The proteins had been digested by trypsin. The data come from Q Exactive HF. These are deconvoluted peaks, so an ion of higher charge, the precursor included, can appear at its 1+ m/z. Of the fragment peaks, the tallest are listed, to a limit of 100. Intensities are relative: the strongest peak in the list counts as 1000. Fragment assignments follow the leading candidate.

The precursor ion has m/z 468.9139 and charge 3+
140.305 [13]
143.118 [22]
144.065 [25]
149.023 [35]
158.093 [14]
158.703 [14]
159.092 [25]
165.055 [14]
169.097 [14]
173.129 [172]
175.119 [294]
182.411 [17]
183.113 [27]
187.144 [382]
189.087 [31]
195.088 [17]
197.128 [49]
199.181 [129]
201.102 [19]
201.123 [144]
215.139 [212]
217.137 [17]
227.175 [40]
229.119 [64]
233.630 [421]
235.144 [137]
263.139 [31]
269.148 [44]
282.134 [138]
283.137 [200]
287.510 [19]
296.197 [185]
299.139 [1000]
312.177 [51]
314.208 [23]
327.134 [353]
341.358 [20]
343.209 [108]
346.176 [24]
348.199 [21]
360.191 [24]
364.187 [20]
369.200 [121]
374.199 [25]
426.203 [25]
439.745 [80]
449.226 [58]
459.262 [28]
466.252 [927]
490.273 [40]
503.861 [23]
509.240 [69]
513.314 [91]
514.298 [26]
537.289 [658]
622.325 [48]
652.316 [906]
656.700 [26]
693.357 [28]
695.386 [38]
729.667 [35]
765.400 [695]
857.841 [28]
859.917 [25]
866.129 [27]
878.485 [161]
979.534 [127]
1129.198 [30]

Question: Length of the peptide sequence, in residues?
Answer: 12 amino acid residues.

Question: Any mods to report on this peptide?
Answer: The answer is no.

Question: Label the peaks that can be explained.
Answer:
  158.093 y1-NH3
  169.097 int(AP)
  173.129 int(VT-CO)
  175.119 y1
  183.113 int(VT-H2O)
  187.144 int(TI-CO)
  195.088 int(GH)
  197.128 int(TI-H2O)
  199.181 int(II-CO)
  201.123 int(VT)
  215.139 int(TI)
  227.175 int(II)
  229.119 int(ID)
  233.630 y4++
  235.144 int(YV-CO)
  263.139 int(YV)
  269.148 y5++
  296.197 int(VTI-H2O)
  299.139 a2
  312.177 y2
  314.208 int(VTI)
  327.134 b2
  346.176 int(YVT-H2O)
  364.187 int(YVT)
  369.200 y3
  374.199 y7-H2O++
  426.203 b3
  439.745 y8++
  449.226 y4-NH3
  466.252 y4
  490.273 y9++
  509.240 b4-H2O
  537.289 y5
  622.325 b5-H2O
  652.316 y6
  765.400 y7
  878.485 y8
  979.534 y9

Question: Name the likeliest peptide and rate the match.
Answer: YYVTIIDAPGHR, probability 99%

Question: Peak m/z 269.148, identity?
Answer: The peak at m/z 269.148 is y5++: the last 5 residues (APGHR), charge 2+.

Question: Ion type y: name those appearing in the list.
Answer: y1, y2, y3, y4, y5, y6, y7, y8 and y9.